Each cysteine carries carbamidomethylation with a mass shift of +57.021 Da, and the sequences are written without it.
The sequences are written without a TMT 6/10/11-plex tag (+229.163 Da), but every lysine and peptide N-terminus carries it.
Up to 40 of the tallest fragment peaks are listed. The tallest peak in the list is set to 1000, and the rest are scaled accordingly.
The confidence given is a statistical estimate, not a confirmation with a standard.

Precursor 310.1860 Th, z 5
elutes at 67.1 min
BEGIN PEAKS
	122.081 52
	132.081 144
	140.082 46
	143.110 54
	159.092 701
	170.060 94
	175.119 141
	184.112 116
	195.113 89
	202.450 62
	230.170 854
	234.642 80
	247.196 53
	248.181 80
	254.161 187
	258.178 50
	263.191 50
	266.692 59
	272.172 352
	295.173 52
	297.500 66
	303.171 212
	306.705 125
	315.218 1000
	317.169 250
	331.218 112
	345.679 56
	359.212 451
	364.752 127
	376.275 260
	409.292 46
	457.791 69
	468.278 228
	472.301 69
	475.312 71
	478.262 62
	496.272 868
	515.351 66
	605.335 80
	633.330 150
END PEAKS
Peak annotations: y(1) +K = 376.275 | y(2) 2+ +R = 266.692 | y(3) 2+ +P = 315.218 | y(4) 2+ +V = 364.752 | y(5) 2+ +W = 457.791 | b(1) +E = 359.212 | b(2) +H = 496.272 | b(3) +H = 633.330 | b(3) 2+ = 317.169 | y(2)-NH3 = 515.351 | y(2)-NH3 2+ = 258.178 | y(3)-NH3 2+ = 306.705 | b(2)-H2O = 478.262 | a(1) = 331.218 | a(2) = 468.278 | a(3) = 605.335 | int PR = 254.161 | Imm-W = 159.092 | intact tag = 230.170
Putative IDs:
1. EHHWVPRK: 0.99
PTMs: only the fixed ones | Calculated mass: 1545.8934 Da | Precursor mass error: +0.1 ppm | Matched intensity: 74% | Bonds covered: 7 of 7 | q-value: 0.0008 | Taxon: Homo sapiens | Stretches of unproven order: none

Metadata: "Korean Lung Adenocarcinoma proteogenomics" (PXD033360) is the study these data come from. Sample source (organism): Homo sapiens. Experimental condition: material: lung tissue; clinical group: never-smoker lung adenocarcinoma without EGFR or ALK alteration; extract: tryptic peptides, high-pH reversed-phase fraction, global proteome; fraction: 6. Digestion was done with trypsin. Tandem mass spectra were obtained on Q Exactive by means of HCD fragmentation.